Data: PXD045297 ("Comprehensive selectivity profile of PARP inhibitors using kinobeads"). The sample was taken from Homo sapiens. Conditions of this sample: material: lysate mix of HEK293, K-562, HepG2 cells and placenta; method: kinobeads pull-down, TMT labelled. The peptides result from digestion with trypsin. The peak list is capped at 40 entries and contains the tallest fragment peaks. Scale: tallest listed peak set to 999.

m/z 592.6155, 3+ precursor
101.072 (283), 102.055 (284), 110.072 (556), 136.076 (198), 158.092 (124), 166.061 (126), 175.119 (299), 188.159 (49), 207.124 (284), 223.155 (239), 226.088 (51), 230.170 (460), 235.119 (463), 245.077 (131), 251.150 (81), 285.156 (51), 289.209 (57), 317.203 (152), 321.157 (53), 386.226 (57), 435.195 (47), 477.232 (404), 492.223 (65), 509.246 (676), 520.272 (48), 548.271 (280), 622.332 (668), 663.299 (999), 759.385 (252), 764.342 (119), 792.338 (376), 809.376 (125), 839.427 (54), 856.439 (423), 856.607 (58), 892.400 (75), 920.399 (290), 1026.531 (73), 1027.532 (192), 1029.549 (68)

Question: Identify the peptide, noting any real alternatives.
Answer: [TMT6plex]-SC[Carbamidomethyl]ADEQPHIGNYR (high, 99%)

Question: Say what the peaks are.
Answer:
b4 663.299
y4 509.246
y5 622.332
immonium H 110.072
internal PH 235.119
whole tag 230.170
y7 856.439
b2 477.232
b5 792.338
y1 175.119
b6 920.399
immonium E 102.055
internal PH-CO 207.124
immonium Q 101.072
b3 548.271
y6 759.385
internal HI-CO 223.155
immonium Y 136.076
b1 317.203
internal DE 245.077
y1-NH3 158.092
a5 764.342
internal HI 251.150
a6 892.400
y4-NH3 492.223
a1 289.209
y7-NH3 839.427
y2-NH3 321.157
internal IGN 285.156
a3 520.272
y3-NH3 435.195